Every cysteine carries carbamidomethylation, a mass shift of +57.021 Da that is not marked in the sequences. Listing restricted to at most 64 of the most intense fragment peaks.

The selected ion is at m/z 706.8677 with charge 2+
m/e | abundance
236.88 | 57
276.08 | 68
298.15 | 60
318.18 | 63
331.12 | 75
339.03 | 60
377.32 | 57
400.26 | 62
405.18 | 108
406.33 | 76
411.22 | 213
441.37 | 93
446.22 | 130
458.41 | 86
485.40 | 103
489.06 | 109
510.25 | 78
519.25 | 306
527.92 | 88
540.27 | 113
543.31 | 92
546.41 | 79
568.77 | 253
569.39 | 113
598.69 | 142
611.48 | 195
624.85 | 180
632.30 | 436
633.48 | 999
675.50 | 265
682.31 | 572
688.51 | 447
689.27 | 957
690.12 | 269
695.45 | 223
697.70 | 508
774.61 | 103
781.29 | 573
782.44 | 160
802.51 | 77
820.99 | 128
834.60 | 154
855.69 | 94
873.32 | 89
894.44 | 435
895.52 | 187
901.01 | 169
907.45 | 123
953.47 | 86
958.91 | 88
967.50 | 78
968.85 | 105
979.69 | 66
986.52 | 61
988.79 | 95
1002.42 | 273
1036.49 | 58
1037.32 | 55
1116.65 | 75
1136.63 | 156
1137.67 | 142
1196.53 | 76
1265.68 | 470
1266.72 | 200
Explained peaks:
- 405.18: y_3
- 519.25: y_4
- 632.30: y_5
- 802.51: y_7
- 873.32: y_8
- 1002.42: y_9
- 298.15: b_3
- 411.22: b_4
- 540.27: b_5
- 682.31: b_7
- 781.29: b_8
- 894.44: b_9
- 1136.63: b_11
- 568.77: b_11²⁺
- 1265.68: b_12
- 633.48: b_12²⁺
- 697.70: prec-H2O²⁺
- 782.44: b_8 13C
- 895.52: b_9 13C
- 1137.67: b_11 13C
- 1266.72: b_12 13C
Possible sequences:
  (+26)-EAALEAAVLNKEE - 0.90
PTMs: an acetaldehyde adduct on the N-terminus; Calculated monoisotopic mass: 1411.7195 Da; Share of listed intensity explained: 52%; Backbone bonds with an ion: 10 of 12; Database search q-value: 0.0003; From protein: Constitutive coactivator of PPAR-gamma-like protein 1 (FAM120A, Q9NZB2); Taxon: Homo sapiens; Stretches of unproven order: E1-A3

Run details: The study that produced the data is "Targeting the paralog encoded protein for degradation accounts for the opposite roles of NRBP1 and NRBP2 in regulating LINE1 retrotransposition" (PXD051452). The sample was prepared from Homo sapiens. Recorded for this sample: strain: MCF-7; material: cells; extract: immunoprecipitate, in-gel trypsin digest. The proteins were cleaved with trypsin. Fragments were measured at unit resolution, so match them within 0.5 m/z.